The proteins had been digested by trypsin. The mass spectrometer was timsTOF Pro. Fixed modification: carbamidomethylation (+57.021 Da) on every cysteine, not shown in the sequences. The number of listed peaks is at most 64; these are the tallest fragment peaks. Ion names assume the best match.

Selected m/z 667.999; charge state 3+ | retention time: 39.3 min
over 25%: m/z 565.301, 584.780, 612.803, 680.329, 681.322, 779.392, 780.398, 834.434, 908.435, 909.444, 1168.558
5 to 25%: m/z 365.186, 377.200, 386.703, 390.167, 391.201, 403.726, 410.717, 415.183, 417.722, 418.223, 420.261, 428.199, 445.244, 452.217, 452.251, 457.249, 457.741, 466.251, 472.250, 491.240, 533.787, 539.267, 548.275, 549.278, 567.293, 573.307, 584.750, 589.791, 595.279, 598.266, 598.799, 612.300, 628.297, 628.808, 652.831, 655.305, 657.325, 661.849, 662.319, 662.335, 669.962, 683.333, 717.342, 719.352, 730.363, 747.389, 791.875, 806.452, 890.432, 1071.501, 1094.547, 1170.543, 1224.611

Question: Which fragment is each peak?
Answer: 365.186 is y3 +SMK, 452.217 is y4 +S, 565.301 is y5 +L, 680.329 is y6 +D, 779.392 is y7 +V, 908.435 is y8 +E, 1071.501 is y9 +Y, 1168.558 is y10 +P, 584.780 is y10^2, 791.875 is y14^2, 420.261 is b3 +KYK, 834.434 is b7, 417.722 is b7^2, 466.251 is b8^2 +P, 1094.547 is b9 +Y, 612.300 is b10^2 +E, 719.352 is b12^2 +VD, 548.275 is y5-NH3, 890.432 is y8-H2O, 457.249 is b8-H2O^2, 457.741 is b8-NH3^2, 539.267 is b9-NH3^2, 652.831 is b11-H2O^2, 662.319 is prec-NH3^3, 390.167 is internal PYE, 415.183 is internal PDTT, 717.342 is internal PYEVDL, 909.444 is y8 iso1

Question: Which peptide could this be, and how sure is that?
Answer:
1. KYKPDTTPYEVDLSSMK	0.99